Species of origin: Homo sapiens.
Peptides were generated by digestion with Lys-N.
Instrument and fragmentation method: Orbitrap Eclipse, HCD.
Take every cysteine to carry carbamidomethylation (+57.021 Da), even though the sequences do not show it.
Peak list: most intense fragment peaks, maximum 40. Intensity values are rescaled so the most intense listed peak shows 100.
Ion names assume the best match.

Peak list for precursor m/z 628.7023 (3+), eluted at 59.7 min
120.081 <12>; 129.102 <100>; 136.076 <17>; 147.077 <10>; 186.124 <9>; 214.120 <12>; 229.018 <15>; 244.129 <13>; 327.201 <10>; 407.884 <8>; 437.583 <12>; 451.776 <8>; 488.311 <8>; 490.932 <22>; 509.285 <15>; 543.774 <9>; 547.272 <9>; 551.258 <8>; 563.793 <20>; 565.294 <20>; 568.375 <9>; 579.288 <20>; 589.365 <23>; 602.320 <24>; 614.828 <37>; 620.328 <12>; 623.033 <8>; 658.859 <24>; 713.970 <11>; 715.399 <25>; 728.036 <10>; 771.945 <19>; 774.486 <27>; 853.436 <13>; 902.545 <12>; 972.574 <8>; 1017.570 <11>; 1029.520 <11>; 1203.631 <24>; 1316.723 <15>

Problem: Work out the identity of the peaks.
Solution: 327.20 NVL internal, 451.78 y9 2+, 488.31 y4, 509.29 y10 2+, 565.29 y11-NH3 2+, 568.38 b5, 589.37 y5, 602.32 y12 2+, 623.03 prec-NH3 3+, 658.86 y13 2+, 715.40 y14 2+, 771.95 y15 2+, 774.49 y7, 902.55 y9, 1017.57 y10, 1203.63 y12, 1316.72 y13

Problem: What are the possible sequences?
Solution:
1. KNVLLLGEDGAGKTSLIR	confident

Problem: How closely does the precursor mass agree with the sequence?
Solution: We calculate m/z 628.7019, so the error is +0.6 ppm.

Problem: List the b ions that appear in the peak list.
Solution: b5.

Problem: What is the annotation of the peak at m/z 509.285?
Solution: m/z 509.285 is due to y10 2+, that is, the last 10 residues (DGAGKTSLIR), charge 2+.